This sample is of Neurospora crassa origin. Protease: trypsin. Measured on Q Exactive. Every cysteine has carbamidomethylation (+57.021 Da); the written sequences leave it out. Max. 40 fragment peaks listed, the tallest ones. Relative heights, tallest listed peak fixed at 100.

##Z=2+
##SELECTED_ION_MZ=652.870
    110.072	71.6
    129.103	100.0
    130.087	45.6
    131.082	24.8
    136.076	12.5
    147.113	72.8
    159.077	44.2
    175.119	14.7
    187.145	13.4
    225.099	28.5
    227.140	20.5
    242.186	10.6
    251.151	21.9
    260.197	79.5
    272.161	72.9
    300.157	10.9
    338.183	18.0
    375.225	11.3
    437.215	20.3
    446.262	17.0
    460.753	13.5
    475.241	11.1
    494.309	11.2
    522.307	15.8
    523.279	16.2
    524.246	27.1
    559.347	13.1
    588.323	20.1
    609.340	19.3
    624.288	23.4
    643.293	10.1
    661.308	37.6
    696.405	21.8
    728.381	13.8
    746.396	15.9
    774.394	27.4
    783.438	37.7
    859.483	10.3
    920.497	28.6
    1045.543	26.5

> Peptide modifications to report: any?
No, none to report.

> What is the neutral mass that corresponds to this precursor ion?
1303.725 Da, which is the difference m/z − 1.00728 multiplied by 2.

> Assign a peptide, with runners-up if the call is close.
1. SALLHSHLADLK (prob. 99%)

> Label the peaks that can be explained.
110.07: H immonium, 129.10: y1-H2O, 130.09: y1-NH3, 131.08: a2, 147.11: y1, 159.08: b2, 225.10: internal HS, 242.19: y2-H2O, 251.15: internal LH, 260.20: y2, 272.16: b3, 300.16: internal LAD, 338.18: internal LHS, 375.23: y3, 437.22: internal HLAD, 446.26: y4, 460.75: y8²⁺, 475.24: internal LHSH, 494.31: a5, 522.31: b5, 523.28: b10²⁺, 559.35: y5, 609.34: b6, 696.41: y6, 728.38: b7-H2O, 746.40: b7, 783.44: y7, 859.48: b8, 920.50: y8, 1045.54: b10

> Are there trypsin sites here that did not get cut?
Missed cleavages: none.

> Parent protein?
Neuronal-specific septin-3 (NCU02464, Q7RW14), residues 264 to 275.

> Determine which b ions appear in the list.
b2, b3, b5, b6, b7, b8 and b10.